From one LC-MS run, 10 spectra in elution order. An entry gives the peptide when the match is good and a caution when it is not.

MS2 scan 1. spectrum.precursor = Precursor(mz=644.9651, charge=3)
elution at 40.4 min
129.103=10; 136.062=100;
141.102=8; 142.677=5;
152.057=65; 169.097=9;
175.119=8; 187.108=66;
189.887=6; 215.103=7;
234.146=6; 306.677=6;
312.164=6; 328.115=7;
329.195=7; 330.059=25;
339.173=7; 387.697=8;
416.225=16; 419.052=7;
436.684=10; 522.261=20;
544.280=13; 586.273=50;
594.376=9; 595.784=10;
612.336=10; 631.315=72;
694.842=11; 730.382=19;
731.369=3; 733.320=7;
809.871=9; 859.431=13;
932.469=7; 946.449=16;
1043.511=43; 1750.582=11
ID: PANKQS[Phospho]PSPSEVSQSPGR (confidence 0.80); PANKQSPS[Phospho]PSEVSQSPGR (confidence 0.20)
Peak annotations, taking the likeliest candidate: 141.102 a2 | 169.097 b2 | 175.119 y1 | 312.164 y3-NH3 | 329.195 y3 | 416.225 y4 | 436.684 b8-H2O++ | 522.261 y10++ | 544.280 y5 | 631.315 y6 | 730.382 y7 | 859.431 y8 | 946.449 y9 | 1043.511 y10

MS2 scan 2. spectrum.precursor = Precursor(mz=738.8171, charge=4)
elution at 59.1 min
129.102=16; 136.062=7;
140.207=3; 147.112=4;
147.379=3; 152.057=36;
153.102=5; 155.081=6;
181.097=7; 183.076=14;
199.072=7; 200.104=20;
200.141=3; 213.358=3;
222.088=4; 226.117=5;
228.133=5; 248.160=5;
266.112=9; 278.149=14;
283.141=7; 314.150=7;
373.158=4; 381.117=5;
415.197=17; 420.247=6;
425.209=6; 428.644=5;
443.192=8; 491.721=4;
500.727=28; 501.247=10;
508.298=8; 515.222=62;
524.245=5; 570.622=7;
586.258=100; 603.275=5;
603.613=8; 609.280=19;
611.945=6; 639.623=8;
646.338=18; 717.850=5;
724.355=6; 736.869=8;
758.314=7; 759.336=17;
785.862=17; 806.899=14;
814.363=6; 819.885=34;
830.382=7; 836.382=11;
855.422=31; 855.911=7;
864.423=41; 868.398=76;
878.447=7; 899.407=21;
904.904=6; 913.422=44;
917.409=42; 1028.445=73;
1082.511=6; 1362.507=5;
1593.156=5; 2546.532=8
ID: RGEGDAPFS[Phospho]EPGTTSTQRPSS[Phospho]PETATK via the M+1 peak (confidence 0.55); RGEGDAPFS[Phospho]EPGTTS[Phospho]TQRPSSPETATK via the M+1 peak (confidence 0.10); RGEGDAPFS[Phospho]EPGTTSTQRPS[Phospho]SPETATK via the M+1 peak (confidence 0.10); RGEGDAPFS[Phospho]EPGTT[Phospho]STQRPSSPETATK via the M+1 peak (confidence 0.05); anything else (confidence 0.20)
Peak annotations, taking the likeliest candidate: 129.102 y1-H2O | 147.112 y1 | 155.081 int(PG) | 248.160 y2 | 420.247 y4 | 515.222 b5 | 524.245 y14+++ | 586.258 b6 | 609.280 y17+++ | 646.338 y6 | 736.869 y14-H3PO4++ | 785.862 y14++ | 830.382 b8 | 836.382 y15++ | 864.423 y17-H3PO4++ | 899.407 b9-H3PO4 | 904.904 y17-NH3++ | 913.422 y17++ | 1028.445 b10-H3PO4

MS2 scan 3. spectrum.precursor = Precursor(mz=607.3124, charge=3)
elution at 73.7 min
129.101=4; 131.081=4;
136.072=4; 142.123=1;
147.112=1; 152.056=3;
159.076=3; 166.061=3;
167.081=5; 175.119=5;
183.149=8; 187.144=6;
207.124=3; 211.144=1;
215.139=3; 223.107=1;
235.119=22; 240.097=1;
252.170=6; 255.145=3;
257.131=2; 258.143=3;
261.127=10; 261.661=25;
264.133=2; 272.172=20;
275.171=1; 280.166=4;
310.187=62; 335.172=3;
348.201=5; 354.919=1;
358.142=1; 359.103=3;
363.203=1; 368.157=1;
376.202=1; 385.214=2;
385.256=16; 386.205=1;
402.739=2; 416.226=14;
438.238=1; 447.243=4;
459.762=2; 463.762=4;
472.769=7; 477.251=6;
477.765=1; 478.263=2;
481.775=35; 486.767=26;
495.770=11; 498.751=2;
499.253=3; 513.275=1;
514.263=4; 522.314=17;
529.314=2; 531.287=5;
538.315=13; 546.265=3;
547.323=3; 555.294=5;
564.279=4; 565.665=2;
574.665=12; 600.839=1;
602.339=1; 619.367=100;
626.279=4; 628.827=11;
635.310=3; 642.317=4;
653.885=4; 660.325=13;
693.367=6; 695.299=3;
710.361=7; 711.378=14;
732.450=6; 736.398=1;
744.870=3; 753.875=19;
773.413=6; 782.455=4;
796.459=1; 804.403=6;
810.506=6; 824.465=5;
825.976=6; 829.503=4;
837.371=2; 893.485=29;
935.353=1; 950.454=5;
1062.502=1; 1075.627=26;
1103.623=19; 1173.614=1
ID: IIYGDPVT[Phospho]FLPHLPR via the M+2 peak (confidence 0.90)
Peak annotations: 175.119 y1 | 183.149 int(LP-CO) | 207.124 int(PH-CO) | 211.144 int(LP) | 235.119 int(PH) | 255.145 y2-NH3 | 261.661 y4++ | 272.172 y2 | 310.187 y5++ | 348.201 int(LPH) | 385.256 y3 | 522.314 y4 | 602.339 y5-NH3 | 619.367 y5 | 628.827 y10++ | 732.450 y6

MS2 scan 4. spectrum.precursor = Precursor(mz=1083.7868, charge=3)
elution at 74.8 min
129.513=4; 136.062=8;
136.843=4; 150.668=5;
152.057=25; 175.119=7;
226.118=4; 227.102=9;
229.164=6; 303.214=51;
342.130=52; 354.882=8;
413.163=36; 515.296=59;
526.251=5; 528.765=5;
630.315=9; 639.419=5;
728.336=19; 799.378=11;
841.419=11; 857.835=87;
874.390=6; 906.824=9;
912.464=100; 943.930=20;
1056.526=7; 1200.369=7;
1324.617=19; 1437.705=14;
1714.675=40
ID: APGVQM[Oxidation]QAIPEDAIPEES[Phospho]GDEDEDDPDKR (confidence 0.90)
Peak annotations: 175.119 y1 | 226.118 b3 | 227.102 int(PE) | 303.214 y2 | 342.130 int(PED) | 413.163 int(PEDA) | 515.296 y4 | 526.251 int(PEDAI) | 630.315 y5 | 728.336 b7 | 799.378 b8 | 857.835 y15-H3PO4++ | 874.390 y7 | 906.824 y15++ | 912.464 b9 | 1324.617 b13 | 1437.705 b14 | 1714.675 y15-H3PO4

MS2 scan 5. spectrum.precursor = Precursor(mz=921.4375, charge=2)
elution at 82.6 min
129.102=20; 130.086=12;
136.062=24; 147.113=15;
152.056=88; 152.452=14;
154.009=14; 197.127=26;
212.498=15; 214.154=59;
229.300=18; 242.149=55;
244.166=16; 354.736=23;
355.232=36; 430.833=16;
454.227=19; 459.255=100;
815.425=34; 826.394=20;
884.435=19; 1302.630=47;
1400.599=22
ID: QLLSPSSFS[Phospho]PSATPSQK (confidence 0.85); anything else (confidence 0.15)
Peak annotations: 129.102 y1-H2O | 130.086 y1-NH3 | 147.113 y1 | 214.154 a2 | 242.149 b2 | 355.232 b3 | 454.227 int(PSATP) | 459.255 y4 | 815.425 y8 | 1302.630 y13-H3PO4 | 1400.599 y13

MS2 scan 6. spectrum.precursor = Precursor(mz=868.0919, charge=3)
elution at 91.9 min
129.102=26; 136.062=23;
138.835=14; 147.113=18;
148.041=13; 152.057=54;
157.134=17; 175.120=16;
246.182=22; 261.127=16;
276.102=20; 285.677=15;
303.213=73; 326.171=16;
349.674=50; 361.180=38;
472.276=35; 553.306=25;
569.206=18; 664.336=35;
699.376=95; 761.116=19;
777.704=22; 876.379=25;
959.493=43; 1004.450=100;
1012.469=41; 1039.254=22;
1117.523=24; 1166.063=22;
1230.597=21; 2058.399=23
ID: ASLPPLPLY[Phospho]DQPPSSPYPSPDKR (confidence 0.85); anything else (confidence 0.15)
Peak annotations: 175.120 y1 | 303.213 y2 | 664.336 y12++ | 699.376 y6 | 777.704 y20+++ | 959.493 y8 | 1012.469 y17++ | 1117.523 y19++ | 1166.063 y20++ | 1230.597 y11

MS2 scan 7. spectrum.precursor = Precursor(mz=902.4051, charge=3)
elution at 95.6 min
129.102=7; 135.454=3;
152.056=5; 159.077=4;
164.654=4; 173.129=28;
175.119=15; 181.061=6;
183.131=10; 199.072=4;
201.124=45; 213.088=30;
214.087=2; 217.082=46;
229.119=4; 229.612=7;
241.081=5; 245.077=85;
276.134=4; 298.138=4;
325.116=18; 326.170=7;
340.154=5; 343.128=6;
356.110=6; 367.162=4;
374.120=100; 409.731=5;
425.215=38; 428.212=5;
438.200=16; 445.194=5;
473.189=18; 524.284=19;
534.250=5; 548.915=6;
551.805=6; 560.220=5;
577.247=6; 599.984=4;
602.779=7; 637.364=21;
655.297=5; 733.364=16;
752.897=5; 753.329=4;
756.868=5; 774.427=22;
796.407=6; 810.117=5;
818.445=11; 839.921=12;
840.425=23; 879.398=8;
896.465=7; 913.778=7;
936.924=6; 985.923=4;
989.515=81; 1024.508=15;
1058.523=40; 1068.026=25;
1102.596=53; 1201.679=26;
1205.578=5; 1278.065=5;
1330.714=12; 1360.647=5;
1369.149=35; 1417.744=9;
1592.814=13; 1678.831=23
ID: DEEVSS[Phospho]ADISSSSEVISQHLVSYR via the M+1 peak (confidence 0.95); DEEVS[Phospho]SADISSSSEVISQHLVSYR via the M+1 peak (confidence 0.05)
Peak annotations, taking the likeliest candidate: 173.129 int(IS-CO) | 175.119 y1 | 201.124 int(IS) | 217.082 a2 | 229.119 int(EV) | 245.077 b2 | 356.110 b3-H2O | 374.120 b3 | 425.215 y3 | 445.194 a4 | 473.189 b4 | 524.284 y4 | 551.805 y9++ | 560.220 b5 | 637.364 y5 | 752.897 y13++ | 774.427 y6 | 796.407 y14++ | 839.921 y15++ | 840.425 y15++ M+1 | 896.465 y16++ | 989.515 y8 | 1102.596 y9 | 1201.679 y10 | 1330.714 y11 | 1417.744 y12 | 1678.831 y15

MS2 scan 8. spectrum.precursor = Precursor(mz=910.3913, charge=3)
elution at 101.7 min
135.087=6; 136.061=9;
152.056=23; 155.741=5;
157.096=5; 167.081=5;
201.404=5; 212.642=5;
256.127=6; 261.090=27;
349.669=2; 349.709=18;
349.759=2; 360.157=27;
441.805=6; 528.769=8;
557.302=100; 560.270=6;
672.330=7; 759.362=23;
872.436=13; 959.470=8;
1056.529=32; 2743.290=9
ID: MEVLSPAS[Phospho]PGGLS[Phospho]DGNPSLSDPSTPR via the M+1 peak (confidence 0.65); MEVLS[Phospho]PAS[Phospho]PGGLSDGNPSLSDPSTPR via the M+1 peak (confidence 0.20); MEVLS[Phospho]PASPGGLS[Phospho]DGNPSLSDPSTPR via the M+1 peak (confidence 0.05)
Peak annotations, taking the likeliest candidate: 256.127 int(SPA) | 261.090 b2 | 360.157 b3 | 528.769 y10++ | 557.302 y5 | 560.270 b5 | 672.330 y6 | 759.362 y7 | 872.436 y8 | 959.470 y9 | 1056.529 y10

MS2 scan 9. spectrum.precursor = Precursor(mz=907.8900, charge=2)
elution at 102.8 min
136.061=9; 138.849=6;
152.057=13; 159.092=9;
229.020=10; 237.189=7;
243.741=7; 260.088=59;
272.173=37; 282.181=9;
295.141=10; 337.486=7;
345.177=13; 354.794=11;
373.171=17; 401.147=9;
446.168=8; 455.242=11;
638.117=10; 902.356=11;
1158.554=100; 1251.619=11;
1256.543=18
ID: SGDIWPGLSAYDNS[Phospho]PR (confidence 0.85); anything else (confidence 0.15)
Peak annotations: 159.092 imm(W) | 260.088 b3 | 272.173 y2 | 345.177 a4 | 373.171 b4 | 455.242 y4-H3PO4 | 902.356 y7 | 1158.554 y11-H3PO4 | 1256.543 y11

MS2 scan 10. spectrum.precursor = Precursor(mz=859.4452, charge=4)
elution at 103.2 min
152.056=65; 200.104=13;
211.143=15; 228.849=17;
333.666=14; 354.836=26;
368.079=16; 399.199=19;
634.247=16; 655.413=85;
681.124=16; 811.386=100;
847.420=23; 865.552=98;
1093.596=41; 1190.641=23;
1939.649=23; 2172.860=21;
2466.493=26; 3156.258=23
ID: QAQAPTS[Phospho]PPPPPPPLKAEQEEEGLPLPLANIK (confidence 0.55); QAQAPT[Phospho]SPPPPPPPLKAEQEEEGLPLPLANIK (confidence 0.05); anything else (confidence 0.40)
Peak annotations, taking the likeliest candidate: 200.104 b2 | 211.143 int(PL) | 399.199 b4 | 655.413 y6 | 865.552 y8 | 1093.596 y20++ | 1190.641 y22++

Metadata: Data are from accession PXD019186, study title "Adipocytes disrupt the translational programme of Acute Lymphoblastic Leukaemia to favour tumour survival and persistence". The sample was obtained from Homo sapiens. Sample conditions: strain: Nalm-6; material: leukaemia cells isolated from co-culture; health: acute lymphoblastic leukaemia; medium: RPMI 1640 with 10% FBS; extract: phosphopeptides (TiO2 enrichment). The digestion used trypsin. MS used: Q Exactive.